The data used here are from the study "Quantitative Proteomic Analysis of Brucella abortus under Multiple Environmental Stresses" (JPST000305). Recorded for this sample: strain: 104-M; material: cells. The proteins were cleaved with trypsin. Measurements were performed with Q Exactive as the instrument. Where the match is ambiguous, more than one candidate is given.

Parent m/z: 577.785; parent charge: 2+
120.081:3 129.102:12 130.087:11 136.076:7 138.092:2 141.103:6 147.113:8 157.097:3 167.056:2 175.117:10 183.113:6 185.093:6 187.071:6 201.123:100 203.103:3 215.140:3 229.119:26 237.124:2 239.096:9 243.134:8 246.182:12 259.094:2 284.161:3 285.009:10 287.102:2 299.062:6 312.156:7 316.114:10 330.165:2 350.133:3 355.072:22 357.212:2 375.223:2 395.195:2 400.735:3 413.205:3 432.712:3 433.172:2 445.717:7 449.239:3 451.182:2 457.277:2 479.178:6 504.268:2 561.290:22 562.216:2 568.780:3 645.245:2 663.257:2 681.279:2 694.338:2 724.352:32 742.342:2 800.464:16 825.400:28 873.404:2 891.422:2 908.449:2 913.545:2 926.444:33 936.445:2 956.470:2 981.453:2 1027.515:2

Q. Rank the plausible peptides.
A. DLTTYGEEVK
Confidence: high, 99%

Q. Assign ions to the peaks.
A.
m/z 201.123: a2+
m/z 926.444: y8+
m/z 724.352: y6+
m/z 825.400: y7+
m/z 229.119: b2+
m/z 561.290: y5+
m/z 129.102: y1-H2O+
m/z 246.182: y2+
m/z 130.087: y1-NH3+
m/z 316.114: internal-GEE
m/z 147.113: y1+
m/z 312.156: b3-H2O+
m/z 136.076: imm Y
m/z 187.071: internal-GE
m/z 185.093: internal-TT-H2O
m/z 479.178: internal-YGEE
m/z 413.205: y7++
m/z 203.103: internal-TT
m/z 350.133: internal-YGE
m/z 215.140: internal-LT
m/z 568.780: precursor-H2O++
m/z 451.182: internal-TYGE
m/z 357.212: y3-H2O+
m/z 504.268: y4+
m/z 375.223: y3+
m/z 330.165: b3+
m/z 908.449: y8-H2O+
m/z 259.094: internal-EE